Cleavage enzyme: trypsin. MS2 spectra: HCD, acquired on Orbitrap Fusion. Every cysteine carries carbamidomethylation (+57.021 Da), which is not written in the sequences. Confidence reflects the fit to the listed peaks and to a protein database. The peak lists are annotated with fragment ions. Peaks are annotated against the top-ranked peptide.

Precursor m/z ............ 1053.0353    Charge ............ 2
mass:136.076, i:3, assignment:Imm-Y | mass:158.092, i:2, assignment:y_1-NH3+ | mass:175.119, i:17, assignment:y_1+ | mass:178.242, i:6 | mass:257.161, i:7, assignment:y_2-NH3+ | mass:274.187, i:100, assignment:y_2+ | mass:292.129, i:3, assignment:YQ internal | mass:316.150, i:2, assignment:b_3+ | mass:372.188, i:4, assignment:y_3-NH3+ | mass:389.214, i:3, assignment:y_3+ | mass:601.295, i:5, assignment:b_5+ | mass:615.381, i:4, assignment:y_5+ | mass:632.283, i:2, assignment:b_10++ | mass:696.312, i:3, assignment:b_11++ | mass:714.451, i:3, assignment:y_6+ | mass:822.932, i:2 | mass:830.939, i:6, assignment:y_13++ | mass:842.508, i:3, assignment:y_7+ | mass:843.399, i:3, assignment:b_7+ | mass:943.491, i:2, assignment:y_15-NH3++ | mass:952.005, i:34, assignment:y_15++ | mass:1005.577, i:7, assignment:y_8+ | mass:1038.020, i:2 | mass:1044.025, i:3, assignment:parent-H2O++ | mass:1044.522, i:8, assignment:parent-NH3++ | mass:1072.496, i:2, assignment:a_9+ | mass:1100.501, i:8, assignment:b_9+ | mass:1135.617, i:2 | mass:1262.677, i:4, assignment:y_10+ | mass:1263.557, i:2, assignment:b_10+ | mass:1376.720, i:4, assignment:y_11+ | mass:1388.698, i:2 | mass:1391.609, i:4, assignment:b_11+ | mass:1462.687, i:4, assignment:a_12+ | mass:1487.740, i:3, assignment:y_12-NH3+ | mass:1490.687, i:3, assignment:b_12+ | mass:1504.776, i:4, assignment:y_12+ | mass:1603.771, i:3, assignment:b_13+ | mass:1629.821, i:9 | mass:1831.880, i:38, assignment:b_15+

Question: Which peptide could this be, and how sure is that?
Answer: SDLERQNQEYQVLLDVR
Conf.: confident

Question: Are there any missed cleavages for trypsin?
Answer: 1, after R5.

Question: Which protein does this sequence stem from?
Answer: Keratin, type I cuticular Ha1 (KRT31, Q15323), residues 330 to 346 (shared; other genes: 2).

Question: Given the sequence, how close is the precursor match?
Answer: Error +0.5 ppm vs. calculated m/z 1053.0347.

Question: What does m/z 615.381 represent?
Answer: The signal at m/z 615.381 is annotated y_5+: the last 5 residues (LLDVR), charge 1+.